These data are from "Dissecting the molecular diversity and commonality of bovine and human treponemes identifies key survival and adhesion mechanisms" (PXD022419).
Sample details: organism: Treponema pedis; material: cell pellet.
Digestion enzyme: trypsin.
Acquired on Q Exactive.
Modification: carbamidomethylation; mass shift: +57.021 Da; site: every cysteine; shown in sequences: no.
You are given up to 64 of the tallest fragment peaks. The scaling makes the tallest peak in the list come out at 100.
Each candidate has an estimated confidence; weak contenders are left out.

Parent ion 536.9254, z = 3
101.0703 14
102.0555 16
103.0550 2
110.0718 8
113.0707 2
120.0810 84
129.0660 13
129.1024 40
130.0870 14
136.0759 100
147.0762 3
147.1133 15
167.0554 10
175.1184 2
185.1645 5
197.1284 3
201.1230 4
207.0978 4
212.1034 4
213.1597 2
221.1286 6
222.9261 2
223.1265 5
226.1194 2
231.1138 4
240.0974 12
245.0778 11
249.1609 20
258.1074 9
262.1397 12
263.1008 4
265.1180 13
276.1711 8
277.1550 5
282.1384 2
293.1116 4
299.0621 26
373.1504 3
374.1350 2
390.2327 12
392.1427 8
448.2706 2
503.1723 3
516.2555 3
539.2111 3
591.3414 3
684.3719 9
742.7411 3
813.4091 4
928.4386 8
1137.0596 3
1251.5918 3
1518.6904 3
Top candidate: IYEQFDEFFKDK
Conf.: 0.99
Competing matches: none found
PTMs: none
Elemental formula: C77H105N15O23
Backbone bonds with an ion: 7 of 11
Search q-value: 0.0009
Protein: ABC transporter ATP-binding protein/peptidase (TPE_1137, S5ZZF3)
Order not fixed by the main ion series: I1-Y2, E3-F5
Ions assigned: 101.0703 (immonium Q), 102.0555 (immonium E), 120.0810 (immonium F), 129.1024 (y1-H2O), 130.0870 (y1-NH3), 136.0759 (immonium Y), 147.1133 (y1), 240.0974 (internal-EQ-H2O), 245.0778 (internal-DE), 249.1609 (a2), 258.1074 (internal-EQ), 262.1397 (y2), 263.1008 (internal-FD), 265.1180 (internal-YE-CO), 276.1711 (internal-FK), 277.1550 (b2), 293.1116 (internal-YE), 374.1350 (internal-FDE-H2O), 390.2327 (y3), 392.1427 (internal-FDE), 539.2111 (internal-FDEF), 684.3719 (y5), 813.4091 (y6), 928.4386 (y7)